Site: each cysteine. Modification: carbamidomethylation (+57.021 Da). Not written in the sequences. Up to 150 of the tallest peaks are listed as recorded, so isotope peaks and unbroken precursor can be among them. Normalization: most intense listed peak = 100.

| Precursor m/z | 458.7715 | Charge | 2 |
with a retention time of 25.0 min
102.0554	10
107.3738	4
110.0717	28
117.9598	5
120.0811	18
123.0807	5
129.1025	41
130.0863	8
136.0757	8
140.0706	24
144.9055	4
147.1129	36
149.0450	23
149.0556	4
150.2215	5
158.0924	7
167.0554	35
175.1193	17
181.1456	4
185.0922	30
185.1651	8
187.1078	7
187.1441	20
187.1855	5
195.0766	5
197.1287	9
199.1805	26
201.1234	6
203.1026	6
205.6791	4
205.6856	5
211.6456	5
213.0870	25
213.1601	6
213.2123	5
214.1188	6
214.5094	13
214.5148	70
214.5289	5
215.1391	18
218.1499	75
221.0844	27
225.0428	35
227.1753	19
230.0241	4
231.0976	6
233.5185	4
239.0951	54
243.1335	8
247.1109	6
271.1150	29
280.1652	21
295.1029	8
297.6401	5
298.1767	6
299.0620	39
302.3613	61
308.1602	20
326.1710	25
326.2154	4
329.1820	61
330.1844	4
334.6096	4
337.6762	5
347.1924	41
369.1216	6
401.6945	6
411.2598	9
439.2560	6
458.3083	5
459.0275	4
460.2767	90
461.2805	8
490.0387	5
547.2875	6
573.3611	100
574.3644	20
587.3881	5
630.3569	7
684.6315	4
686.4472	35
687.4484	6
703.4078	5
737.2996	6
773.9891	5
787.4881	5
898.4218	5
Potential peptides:
#1 ETILLEAK (near certain)
Calculated mass: 915.5277 Da
Matched intensity: 35%
Peptide ends: one end was not made by the enzyme
Order taken from the database: none
Peaks accounted for:
ion	m/z
y1	147.1129
y2	218.1499
y3	347.1924
y5	573.3611
y6	686.4472
y7	787.4881
b2	231.0976
y1-18	129.1025
y1-17	130.0863
y2-17	201.1234
y3-18	329.1820
b2-18	213.0870
b3-18	326.1710
b4-18	439.2560
a1	102.0554
a2	203.1026
y3-18 M+1	330.1844
y5 M+1	574.3644
y6 M+1	687.4484

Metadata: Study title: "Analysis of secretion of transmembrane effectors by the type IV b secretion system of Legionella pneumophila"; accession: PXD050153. Source species: Legionella pneumophila. The enzyme used for digestion was trypsin. The mass spectrometer used was Q Exactive, with HCD as the fragmentation method.